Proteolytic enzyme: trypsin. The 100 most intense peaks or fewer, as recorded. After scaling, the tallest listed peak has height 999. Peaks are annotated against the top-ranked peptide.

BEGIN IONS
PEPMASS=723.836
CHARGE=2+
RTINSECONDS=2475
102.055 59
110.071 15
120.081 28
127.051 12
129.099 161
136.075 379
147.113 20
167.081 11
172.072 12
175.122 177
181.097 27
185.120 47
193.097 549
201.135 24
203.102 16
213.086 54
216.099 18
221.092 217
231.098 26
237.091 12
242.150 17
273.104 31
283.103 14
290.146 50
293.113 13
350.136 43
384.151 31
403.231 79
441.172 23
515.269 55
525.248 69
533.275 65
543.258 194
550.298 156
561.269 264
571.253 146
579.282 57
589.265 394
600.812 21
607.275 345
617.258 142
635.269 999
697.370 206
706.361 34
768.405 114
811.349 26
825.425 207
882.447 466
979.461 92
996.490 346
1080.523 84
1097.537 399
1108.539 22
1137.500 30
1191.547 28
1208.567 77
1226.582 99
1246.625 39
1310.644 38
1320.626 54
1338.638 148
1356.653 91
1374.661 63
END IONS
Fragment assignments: 175.122 [y1], 290.146 [y2], 403.231 [y3], 550.298 [y4], 697.370 [y5], 768.405 [y6], 825.425 [y7], 882.447 [y8], 996.490 [y9], 1097.537 [y10], 1226.582 [y11], 221.092 [b2], 350.136 [b3], 533.275 [y4-NH3], 979.461 [y9-NH3], 1208.567 [y11-H2O], 193.097 [a2], 172.072 [NG internal], 203.102 [ET-CO internal], 213.086 [ET-H2O internal], 216.099 [TN internal], 231.098 [ET internal], 293.113 [YE internal], 102.055 [immonium E], 120.081 [immonium F], 136.075 [immonium Y]
Sequence: GYETNGGAFFLDR
Estimated confidence: 0.99
Modifications: none
Elemental formula: C65H91N17O21
Share of listed intensity explained: 51%
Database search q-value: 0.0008
Specificity: one end was not made by the enzyme
Order taken from the database: G1-Y2